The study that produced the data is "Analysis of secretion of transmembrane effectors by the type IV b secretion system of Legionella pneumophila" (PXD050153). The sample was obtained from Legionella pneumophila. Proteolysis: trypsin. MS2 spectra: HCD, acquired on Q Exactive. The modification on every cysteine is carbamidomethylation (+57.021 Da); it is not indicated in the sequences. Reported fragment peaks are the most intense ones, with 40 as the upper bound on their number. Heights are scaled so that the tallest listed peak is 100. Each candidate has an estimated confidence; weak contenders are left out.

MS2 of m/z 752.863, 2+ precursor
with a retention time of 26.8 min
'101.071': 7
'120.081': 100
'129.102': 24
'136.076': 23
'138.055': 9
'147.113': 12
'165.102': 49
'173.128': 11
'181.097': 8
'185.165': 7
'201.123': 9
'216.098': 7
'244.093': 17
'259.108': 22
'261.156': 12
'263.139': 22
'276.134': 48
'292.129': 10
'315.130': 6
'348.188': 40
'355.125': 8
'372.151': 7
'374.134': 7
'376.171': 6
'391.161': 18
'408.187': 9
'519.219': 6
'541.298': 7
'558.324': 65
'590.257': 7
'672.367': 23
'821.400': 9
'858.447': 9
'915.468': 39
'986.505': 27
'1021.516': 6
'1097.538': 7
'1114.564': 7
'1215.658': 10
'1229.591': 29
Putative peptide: FQDQAGWNPISNK, 99%
Modifications: none
Theoretical neutral mass: 1503.7106 Da
Bonds covered: 10 of 12
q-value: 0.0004
Neutral mass: 1503.711 Da
Residues whose order the peaks leave open: F1-Q2, P9-I10
Assigned peaks: 120.081 (imm. F), 558.324 (y5), 276.134 (b2), 348.188 (y3), 915.468 (y8), 1229.591 (y11), 986.505 (y9), 129.102 (y1-18), 672.367 (y6), 259.108 (b2-17), 391.161 (b3), 244.093 (internal QD), 261.156 (y2), 147.113 (y1), 173.128 (internal IS-28), 201.123 (internal IS), 858.447 (y7), 541.298 (y5-17), 101.071 (imm. Q), 1114.564 (y10), 1097.538 (y10-17), 590.257 (b5), 216.098 (internal QD-28), 372.151 (internal QDQ), 374.134 (b3-17), 315.130 (internal DQA), 519.219 (b4)